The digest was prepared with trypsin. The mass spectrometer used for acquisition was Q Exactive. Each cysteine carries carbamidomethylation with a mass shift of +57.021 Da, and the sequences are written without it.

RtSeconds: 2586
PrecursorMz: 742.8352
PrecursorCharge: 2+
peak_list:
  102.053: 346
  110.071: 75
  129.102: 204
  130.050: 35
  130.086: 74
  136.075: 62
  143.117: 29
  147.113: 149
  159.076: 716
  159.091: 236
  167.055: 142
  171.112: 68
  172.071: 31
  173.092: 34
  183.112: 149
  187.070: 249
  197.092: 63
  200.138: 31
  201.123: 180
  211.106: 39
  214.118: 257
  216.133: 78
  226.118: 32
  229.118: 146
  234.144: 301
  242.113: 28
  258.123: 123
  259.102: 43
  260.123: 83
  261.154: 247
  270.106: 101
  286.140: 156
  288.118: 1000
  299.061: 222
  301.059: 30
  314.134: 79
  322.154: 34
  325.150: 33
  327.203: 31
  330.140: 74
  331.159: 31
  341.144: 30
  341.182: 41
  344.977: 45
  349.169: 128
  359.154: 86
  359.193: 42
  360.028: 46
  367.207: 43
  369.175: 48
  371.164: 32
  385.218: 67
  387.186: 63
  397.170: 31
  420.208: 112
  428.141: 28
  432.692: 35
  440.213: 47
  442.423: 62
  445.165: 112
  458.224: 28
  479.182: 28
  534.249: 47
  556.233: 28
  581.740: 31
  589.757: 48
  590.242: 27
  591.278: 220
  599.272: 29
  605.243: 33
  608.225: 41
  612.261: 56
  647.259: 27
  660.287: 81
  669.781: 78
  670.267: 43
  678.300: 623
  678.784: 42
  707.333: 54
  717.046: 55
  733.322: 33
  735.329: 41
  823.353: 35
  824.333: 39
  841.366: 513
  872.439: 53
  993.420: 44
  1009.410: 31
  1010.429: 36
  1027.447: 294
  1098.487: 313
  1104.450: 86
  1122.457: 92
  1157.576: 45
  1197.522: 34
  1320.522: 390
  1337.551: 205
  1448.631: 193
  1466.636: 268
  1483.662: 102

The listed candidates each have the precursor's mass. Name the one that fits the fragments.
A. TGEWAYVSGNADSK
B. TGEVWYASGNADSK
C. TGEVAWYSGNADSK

The answer is TGEVAWYSGNADSK, option C. Per candidate, the matched b and y ions number 10 for A, 12 for B and 15 for C.

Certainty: 0.99
Ions assigned: imm E = 102.053; y1-18 = 129.102; y1-17 = 130.086; imm Y = 136.075; int VA-28 = 143.117; y1 = 147.113; b2 = 159.076; imm W = 159.091; int VA = 171.112; int GN = 172.071; int GE = 187.070; int EV-28 = 201.123; int EV-18 = 211.106; y2-18 = 216.133; int EV = 229.118; y2 = 234.144; int AW = 258.123; int SGN = 259.102; a3 = 260.123; b3-18 = 270.106; int GEV = 286.140; b3 = 288.118; int SGNA = 330.140; y3-18 = 331.159; y3 = 349.169; a4 = 359.193; b4-18 = 369.175; b4 = 387.186; y4 = 420.208; b5-18 = 440.213; b5 = 458.224; y5 = 534.249; y6 = 591.278; y11(2+) = 599.272; y7-18 = 660.287; y7 = 678.300; y8-18 = 823.353; y8-17 = 824.333; y8 = 841.366; y9-17 = 1010.429; y9 = 1027.447; y10 = 1098.487